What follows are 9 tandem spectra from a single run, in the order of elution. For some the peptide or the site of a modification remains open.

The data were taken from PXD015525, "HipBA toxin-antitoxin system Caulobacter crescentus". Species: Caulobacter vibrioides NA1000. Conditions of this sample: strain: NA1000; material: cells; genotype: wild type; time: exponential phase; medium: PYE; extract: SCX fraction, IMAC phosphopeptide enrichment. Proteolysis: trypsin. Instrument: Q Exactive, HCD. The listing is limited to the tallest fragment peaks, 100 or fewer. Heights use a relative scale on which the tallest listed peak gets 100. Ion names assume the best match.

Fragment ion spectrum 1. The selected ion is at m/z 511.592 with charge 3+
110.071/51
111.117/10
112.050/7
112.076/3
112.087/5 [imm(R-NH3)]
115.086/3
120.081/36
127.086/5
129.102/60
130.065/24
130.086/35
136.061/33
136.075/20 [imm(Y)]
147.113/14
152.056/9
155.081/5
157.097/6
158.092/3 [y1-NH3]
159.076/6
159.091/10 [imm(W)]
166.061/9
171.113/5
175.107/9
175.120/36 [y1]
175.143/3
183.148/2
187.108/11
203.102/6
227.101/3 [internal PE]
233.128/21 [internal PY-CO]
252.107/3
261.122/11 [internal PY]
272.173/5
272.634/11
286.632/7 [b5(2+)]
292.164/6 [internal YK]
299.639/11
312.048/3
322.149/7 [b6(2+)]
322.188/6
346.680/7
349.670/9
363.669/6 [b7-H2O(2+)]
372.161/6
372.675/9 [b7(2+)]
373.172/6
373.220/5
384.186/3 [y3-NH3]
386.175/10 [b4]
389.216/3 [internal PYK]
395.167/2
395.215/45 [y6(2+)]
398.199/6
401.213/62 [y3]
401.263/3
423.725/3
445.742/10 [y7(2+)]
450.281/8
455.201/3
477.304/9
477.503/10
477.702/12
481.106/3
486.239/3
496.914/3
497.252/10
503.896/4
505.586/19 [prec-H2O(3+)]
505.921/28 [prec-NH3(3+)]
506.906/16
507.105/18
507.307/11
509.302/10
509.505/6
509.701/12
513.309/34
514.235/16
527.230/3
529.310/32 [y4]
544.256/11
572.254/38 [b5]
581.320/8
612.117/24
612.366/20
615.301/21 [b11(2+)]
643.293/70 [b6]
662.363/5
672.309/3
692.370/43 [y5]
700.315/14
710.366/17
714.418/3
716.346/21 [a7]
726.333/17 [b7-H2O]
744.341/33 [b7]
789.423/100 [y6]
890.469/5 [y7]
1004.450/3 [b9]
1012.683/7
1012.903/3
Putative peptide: [Formyl]-RSGGWATPYKPER (confidence 50%); alternatively RS[Formyl]GGWATPYKPER (confidence 10%)

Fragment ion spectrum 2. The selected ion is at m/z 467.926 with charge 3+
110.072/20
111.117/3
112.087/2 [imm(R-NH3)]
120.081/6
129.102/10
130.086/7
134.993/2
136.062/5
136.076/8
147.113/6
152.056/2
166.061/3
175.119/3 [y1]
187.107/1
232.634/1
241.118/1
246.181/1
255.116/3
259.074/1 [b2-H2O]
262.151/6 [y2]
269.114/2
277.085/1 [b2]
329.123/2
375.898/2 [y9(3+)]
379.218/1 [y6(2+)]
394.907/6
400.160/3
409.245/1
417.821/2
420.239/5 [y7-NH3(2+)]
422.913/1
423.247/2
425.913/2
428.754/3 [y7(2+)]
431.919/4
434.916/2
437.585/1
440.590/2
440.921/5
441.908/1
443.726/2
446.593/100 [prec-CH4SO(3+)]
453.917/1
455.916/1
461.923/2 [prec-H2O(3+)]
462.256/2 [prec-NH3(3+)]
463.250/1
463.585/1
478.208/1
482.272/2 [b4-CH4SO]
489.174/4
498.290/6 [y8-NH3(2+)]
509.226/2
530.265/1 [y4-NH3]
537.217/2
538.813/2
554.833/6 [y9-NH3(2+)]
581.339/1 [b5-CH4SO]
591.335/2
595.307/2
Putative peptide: [Formyl]-TM[Oxidation]IRVPLRESR (confidence 40%)

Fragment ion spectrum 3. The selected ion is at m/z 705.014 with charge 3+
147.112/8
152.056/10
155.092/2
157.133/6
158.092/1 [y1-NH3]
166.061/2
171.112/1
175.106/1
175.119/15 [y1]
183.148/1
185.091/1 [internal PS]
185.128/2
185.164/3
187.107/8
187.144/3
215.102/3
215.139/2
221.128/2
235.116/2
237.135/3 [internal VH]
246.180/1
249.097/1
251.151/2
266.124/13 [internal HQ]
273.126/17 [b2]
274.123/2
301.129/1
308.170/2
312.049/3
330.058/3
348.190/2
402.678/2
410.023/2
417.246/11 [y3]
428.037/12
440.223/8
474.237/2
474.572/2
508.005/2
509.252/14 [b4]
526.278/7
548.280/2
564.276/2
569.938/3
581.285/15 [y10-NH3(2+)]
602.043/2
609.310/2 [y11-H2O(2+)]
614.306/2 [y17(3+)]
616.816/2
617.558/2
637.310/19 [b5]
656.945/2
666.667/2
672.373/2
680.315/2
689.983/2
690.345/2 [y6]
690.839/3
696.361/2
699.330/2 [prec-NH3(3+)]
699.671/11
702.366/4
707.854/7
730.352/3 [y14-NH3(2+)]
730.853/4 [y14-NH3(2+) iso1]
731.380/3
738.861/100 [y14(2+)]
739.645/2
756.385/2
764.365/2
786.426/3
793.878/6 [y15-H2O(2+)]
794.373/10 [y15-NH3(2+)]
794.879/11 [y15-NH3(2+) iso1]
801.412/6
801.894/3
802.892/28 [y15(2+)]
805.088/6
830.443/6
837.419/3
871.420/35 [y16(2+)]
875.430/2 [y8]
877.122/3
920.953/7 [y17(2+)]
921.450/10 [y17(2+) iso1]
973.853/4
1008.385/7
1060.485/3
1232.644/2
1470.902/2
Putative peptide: [Formyl]-IMVHQPSGGFRGQASDIER (confidence 40%)

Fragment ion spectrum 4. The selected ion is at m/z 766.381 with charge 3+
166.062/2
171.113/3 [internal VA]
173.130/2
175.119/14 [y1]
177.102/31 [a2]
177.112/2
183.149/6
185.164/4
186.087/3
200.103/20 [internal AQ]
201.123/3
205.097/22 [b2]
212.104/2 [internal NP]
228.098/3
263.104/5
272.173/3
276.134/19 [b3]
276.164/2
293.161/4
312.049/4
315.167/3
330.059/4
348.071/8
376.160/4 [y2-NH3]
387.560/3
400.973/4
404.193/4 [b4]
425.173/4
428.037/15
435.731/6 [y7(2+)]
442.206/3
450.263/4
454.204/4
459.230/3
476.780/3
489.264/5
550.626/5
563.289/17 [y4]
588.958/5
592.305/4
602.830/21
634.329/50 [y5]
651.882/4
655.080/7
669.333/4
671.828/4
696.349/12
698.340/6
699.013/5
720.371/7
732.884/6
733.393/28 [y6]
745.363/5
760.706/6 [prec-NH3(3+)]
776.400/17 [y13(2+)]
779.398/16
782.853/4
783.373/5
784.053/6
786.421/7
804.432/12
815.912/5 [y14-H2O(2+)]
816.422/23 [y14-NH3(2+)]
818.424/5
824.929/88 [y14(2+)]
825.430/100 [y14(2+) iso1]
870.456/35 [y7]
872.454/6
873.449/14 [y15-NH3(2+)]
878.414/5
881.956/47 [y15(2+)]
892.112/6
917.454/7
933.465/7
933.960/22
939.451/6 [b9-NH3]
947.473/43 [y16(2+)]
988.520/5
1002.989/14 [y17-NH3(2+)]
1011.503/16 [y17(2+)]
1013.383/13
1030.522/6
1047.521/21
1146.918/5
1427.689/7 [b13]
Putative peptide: GFAQMNPPIREADHVAGIW[Dioxidation]R (confidence 90%)
Molecular formula: C101H153N31O29S | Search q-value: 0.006 | Organism: Caulobacter vibrioides

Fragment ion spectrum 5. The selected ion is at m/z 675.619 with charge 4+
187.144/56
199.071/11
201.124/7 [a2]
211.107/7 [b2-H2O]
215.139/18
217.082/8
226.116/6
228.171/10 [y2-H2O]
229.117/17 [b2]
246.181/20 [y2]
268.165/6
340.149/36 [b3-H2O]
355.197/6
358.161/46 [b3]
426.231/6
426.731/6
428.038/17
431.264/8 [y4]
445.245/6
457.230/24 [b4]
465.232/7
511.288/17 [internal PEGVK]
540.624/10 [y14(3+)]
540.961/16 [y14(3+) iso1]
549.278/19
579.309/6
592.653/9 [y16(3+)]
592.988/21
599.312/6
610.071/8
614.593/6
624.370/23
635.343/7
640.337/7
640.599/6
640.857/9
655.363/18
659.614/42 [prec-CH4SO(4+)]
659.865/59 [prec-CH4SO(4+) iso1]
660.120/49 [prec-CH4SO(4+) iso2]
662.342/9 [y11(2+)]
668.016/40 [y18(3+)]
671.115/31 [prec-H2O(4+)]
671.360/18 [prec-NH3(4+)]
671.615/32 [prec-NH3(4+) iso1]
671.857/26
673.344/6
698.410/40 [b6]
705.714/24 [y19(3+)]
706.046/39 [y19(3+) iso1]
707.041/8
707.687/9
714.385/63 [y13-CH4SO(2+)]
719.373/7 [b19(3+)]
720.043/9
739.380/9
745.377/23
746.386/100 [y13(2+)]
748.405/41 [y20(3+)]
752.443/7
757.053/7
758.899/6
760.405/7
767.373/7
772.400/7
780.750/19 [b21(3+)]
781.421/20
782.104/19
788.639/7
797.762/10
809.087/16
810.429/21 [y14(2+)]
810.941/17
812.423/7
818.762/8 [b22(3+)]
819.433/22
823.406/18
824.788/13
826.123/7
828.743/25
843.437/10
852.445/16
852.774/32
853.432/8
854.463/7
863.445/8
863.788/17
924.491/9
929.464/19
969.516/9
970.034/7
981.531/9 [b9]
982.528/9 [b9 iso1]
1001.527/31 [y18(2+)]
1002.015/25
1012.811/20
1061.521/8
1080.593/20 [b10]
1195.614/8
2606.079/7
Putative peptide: [Formyl]-ISEVKLPEGVKPAM[Oxidation]DRDFVIANVK (confidence 85%)
Molecular formula: C120H199N31O37S | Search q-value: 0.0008 | Organism: Caulobacter vibrioides

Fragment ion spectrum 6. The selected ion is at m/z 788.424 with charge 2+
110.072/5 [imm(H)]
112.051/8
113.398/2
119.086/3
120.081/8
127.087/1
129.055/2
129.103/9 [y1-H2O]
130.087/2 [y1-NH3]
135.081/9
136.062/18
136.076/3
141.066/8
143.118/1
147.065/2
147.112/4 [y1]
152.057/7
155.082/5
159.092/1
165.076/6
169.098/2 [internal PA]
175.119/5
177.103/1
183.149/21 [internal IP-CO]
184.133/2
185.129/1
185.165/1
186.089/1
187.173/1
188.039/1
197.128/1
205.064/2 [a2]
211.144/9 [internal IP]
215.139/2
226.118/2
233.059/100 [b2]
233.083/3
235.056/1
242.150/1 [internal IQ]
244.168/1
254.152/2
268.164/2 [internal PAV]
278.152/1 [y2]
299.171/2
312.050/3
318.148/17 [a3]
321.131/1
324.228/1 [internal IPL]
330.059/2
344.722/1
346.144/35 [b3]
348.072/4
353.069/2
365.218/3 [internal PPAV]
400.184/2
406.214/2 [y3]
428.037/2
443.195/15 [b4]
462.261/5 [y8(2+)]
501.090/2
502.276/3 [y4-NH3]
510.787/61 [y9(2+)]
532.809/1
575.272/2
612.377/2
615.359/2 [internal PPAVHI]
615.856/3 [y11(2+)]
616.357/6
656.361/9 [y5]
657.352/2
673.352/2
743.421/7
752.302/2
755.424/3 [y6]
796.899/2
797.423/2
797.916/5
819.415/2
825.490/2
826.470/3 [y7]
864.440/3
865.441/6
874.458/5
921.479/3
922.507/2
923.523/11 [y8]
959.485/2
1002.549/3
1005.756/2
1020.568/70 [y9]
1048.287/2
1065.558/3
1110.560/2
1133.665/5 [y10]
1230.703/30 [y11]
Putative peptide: [Formyl]-GM[Oxidation]IPLPPAVHIQMK (confidence 90%)
Molecular formula: C71H118N18O18S2 | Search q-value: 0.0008 | Organism: Caulobacter vibrioides

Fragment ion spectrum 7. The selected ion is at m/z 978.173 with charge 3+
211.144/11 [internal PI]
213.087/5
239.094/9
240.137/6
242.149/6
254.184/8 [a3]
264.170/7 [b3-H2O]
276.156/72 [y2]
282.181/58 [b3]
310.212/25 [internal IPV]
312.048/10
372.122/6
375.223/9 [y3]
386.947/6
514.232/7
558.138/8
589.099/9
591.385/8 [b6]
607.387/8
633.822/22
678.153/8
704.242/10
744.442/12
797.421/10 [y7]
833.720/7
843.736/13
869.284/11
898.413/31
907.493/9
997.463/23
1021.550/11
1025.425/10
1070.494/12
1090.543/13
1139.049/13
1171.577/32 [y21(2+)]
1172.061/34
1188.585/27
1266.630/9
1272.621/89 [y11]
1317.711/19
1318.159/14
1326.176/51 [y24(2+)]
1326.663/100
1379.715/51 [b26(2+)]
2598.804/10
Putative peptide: APIPVLPTVHYNMGGIPTNYHGEVVTK[Formyl] (confidence 25%); alternatively APIPVLPTVHYNMGGIPTNYHGEVVT[Formyl]K (confidence 15%)

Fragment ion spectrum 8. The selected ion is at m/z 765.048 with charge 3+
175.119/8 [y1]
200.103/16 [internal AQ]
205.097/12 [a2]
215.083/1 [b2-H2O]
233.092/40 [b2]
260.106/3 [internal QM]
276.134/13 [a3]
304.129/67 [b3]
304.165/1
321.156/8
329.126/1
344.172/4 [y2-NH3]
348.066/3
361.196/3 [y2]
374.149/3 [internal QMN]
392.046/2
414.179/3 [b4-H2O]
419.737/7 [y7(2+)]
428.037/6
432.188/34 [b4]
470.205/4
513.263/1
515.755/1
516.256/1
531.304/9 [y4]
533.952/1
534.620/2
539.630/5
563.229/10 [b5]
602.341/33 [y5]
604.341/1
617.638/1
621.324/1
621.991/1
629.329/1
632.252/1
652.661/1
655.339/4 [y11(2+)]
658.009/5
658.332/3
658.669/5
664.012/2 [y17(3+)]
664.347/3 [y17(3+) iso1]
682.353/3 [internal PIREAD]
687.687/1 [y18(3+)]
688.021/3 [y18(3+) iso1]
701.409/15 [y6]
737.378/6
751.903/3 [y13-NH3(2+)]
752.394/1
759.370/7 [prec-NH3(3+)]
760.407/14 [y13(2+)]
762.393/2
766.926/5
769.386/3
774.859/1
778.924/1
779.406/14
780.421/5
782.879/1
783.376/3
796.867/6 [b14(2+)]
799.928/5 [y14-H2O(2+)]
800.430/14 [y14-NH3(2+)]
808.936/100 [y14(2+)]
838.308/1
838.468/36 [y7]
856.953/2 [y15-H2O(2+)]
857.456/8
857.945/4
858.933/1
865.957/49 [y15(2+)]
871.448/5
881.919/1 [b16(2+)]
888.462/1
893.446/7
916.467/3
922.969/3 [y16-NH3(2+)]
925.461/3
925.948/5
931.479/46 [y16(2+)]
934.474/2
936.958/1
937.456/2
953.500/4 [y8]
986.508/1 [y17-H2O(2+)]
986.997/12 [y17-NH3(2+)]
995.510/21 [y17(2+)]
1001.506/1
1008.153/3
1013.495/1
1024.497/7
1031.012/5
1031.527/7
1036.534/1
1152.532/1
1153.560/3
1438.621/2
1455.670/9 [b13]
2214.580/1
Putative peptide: [Formyl]-GFAQMNPPIREADHVAGIWR (confidence 85%)
Molecular formula: C102H153N31O28S | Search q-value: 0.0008 | Organism: Caulobacter vibrioides

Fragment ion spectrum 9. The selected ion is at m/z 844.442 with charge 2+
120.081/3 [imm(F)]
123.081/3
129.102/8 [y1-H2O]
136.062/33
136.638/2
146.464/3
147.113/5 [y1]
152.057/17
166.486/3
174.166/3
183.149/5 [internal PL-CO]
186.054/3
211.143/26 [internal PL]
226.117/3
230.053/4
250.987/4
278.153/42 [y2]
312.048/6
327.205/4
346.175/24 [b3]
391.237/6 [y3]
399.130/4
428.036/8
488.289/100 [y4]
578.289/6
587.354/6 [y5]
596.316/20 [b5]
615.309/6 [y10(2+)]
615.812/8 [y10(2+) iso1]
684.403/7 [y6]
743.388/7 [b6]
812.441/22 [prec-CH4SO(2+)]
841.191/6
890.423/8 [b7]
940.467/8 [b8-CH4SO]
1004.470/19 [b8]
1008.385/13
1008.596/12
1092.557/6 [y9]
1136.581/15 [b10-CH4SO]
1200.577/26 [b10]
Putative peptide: [Formyl]-FIGLHFM[Oxidation]NPVPLMK (confidence 90%)
Molecular formula: C80H122N18O18S2 | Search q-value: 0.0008 | Organism: Caulobacter vibrioides